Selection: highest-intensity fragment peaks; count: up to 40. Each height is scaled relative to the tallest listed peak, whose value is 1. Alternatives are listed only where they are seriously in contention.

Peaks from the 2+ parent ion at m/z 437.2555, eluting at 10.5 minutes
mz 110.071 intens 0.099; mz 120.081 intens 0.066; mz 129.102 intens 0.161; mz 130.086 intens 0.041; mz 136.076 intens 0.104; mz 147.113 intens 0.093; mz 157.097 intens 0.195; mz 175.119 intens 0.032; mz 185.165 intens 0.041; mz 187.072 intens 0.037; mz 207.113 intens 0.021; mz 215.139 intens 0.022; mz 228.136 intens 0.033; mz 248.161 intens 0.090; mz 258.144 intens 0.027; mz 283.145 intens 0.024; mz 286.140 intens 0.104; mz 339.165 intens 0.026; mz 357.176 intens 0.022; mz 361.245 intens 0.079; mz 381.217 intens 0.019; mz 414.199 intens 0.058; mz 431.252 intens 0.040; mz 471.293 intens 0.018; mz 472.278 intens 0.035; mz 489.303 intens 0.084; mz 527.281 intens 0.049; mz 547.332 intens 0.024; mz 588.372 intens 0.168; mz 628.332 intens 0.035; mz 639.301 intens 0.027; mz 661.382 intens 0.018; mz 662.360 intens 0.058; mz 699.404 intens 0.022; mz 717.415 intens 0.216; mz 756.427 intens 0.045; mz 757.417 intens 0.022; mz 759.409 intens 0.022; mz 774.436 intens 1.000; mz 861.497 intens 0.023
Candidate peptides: {"VGEVQITK": "secure"}
Modifications: none
Formula: C38H68N10O13
Theoretical neutral mass: 872.4967 Da
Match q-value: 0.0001
Measured neutral mass: 872.496 Da
Order taken from the database: none
Peak identities: {"147.113": "y1 +K", "248.161": "y2 +T", "361.245": "y3 +I", "489.303": "y4 +Q", "588.372": "y5 +V", "717.415": "y6 +E", "774.436": "y7 +G", "157.097": "b2 +VG", "286.140": "b3 +E", "130.086": "y1-NH3", "471.293": "y4-H2O", "472.278": "y4-NH3", "699.404": "y6-H2O", "756.427": "y7-H2O", "757.417": "y7-NH3", "129.102": "a2", "258.144": "a3", "187.072": "internal-GE", "215.139": "internal-IT", "228.136": "internal-VQ", "339.165": "internal-EVQ-H2O", "357.176": "internal-EVQ", "414.199": "internal-GEVQ"}

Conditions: The sample originates from Scophthalmus maximus. Conditions of this sample: material: liver lipid droplets; time: 48 hours post-injection; treatment: PBS injection (control). The protein sample was treated with trypsin for digestion. The spectra come from Q Exactive HF, and fragmentation was by HCD.